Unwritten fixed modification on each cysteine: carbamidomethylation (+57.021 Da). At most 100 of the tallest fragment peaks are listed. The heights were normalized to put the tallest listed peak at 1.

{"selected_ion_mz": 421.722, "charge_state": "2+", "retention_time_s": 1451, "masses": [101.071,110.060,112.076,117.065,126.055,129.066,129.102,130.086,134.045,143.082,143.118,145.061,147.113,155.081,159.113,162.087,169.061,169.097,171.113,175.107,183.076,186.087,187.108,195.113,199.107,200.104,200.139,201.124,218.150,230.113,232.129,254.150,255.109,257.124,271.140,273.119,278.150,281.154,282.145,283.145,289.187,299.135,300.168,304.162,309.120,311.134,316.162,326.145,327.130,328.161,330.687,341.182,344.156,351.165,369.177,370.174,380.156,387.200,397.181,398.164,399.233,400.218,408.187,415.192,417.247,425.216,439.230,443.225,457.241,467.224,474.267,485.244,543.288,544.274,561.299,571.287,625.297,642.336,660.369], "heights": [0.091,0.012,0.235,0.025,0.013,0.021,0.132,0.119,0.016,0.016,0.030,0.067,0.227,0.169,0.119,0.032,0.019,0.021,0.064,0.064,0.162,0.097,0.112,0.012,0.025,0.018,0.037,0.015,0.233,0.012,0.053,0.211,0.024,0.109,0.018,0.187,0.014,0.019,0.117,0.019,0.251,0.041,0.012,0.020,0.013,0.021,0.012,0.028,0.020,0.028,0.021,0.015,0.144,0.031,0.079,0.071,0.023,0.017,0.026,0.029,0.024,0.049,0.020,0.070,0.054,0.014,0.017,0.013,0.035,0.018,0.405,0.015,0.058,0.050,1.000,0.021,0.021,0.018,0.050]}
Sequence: [-17.0265]-QAVSGQAAK (0.99)
Calculated mass: 841.4294 Da
Explained intensity: 82%
From protein: Microtubule-associated protein 6 (MAP6, Q96JE9)
Order not fixed by the main ion series: Q1-A2
Fragment matches:
imm(Q) 101.071
int. SG-CO 117.065
y1-H2O 129.102
y1-NH3 130.086
int. AA 143.082
int. AV-CO 143.118
int. SG 145.061
y1 147.113
a2 155.081
int. VS-CO 159.113
int. VS-H2O 169.097
int. AV 171.113
b2 183.076
int. GQ 186.087
int. VS 187.108
int. QA 200.104
y2-H2O 200.139
y2-NH3 201.124
y2 218.150
a3 254.150
int. SGQ-H2O 255.109
int. GQA 257.124
int. QAA 271.140
int. SGQ 273.119
y6^2+ 281.154
b3 282.145
y3 289.187
int. GQAA 328.161
y7^2+ 330.687
a4 341.182
int. SGQA 344.156
b4-H2O 351.165
b4 369.177
y4-H2O 399.233
y4-NH3 400.218
b5-H2O 408.187
y4 417.247
y5-NH3 457.241
y5 474.267
y6-H2O 543.288
y6-NH3 544.274
y6 561.299
b7 625.297
y7 660.369

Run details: The biological source of the sample is Homo sapiens. Recorded for this sample: run type: fraction series; material: post-mortem brain tissue; clinical group: dementia; fraction: ERLIC fraction 08. Enzymatic digestion was performed using trypsin. Spectra were acquired by HCD fragmentation.